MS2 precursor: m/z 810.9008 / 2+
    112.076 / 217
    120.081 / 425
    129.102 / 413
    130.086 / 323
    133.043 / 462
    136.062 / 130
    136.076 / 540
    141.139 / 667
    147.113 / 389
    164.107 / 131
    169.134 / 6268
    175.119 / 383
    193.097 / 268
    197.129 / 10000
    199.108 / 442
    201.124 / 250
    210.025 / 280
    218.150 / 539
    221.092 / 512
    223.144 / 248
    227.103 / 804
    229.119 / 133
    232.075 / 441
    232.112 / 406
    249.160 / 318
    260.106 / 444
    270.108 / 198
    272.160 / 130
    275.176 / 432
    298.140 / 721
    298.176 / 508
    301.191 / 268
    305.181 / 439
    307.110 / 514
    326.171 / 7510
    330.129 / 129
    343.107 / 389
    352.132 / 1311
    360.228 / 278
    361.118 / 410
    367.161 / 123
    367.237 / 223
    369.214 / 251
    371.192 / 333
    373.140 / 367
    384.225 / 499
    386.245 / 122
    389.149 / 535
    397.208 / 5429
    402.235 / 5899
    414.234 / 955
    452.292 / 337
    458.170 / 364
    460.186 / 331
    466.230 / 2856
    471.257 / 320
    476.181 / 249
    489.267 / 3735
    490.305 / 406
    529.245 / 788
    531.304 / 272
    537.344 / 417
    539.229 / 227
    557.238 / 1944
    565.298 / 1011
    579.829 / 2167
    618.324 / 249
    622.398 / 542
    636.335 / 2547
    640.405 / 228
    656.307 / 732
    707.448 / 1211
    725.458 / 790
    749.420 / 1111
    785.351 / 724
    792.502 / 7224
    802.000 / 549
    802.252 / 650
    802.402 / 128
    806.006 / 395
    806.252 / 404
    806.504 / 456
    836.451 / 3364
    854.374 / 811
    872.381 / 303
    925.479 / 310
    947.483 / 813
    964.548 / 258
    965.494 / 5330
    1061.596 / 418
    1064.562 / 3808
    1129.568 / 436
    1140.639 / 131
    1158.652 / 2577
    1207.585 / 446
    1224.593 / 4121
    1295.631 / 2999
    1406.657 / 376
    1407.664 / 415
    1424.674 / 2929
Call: [Delta:H(2)C(2)]-VAEAC[Carbamidomethyl]VESLFSPSAK (85%)
Mods: an acetaldehyde adduct on the N-terminus and carbamidomethylation on C5 | Calculated mass: 1619.7865 Da | Cleavages seen: 13 of 14 | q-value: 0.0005 | Organism: Synechocystis sp. | Measured neutral mass: 1619.787 Da | Order not fixed by the main ion series: V1-A2
Annotated peaks:
imm. F: 120.081
y1-H2O: 129.102
y1-NH3: 130.086
imm. C(cam): 133.043
y1: 147.113
a2: 169.134
b2: 197.129
y2-NH3: 201.124
y2: 218.150
VE internal: 229.119
AC[Carbamidomethyl] internal: 232.075
C[Carbamidomethyl]V-CO internal: 232.112
C[Carbamidomethyl]V internal: 260.106
a3: 298.176
y3: 305.181
b3: 326.171
EAC[Carbamidomethyl]-H2O internal: 343.107
EAC[Carbamidomethyl] internal: 361.118
a4: 369.214
y4-H2O: 384.225
C[Carbamidomethyl]VE internal: 389.149
b4: 397.208
y4: 402.235
EAC[Carbamidomethyl]V internal: 460.186
y5-H2O: 471.257
C[Carbamidomethyl]VES internal: 476.181
y5: 489.267
a5: 529.245
b5-H2O: 539.229
b5: 557.238
y6-H2O: 618.324
y6: 636.335
b6: 656.307
y7: 749.420
b7: 785.351
y8: 836.451
b8-H2O: 854.374
b8: 872.381
y9-H2O: 947.483
y9: 965.494
y10: 1064.562
y11: 1224.593
y12: 1295.631
y13-H2O: 1406.657
y13-H2O M+1: 1407.664
y13: 1424.674

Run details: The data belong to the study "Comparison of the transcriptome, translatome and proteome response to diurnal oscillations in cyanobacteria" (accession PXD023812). The sample analysed here came from Synechocystis sp. PCC 6803 substr. GT-I. Experimental condition: strain: PCC 6803 substrain GT-I; material: cells; medium: BG-11; setting: turbidostat photobioreactor, artificial day-night light regime, 7% CO2. The proteins were cleaved with trypsin. Acquired on Q Exactive HF with HCD.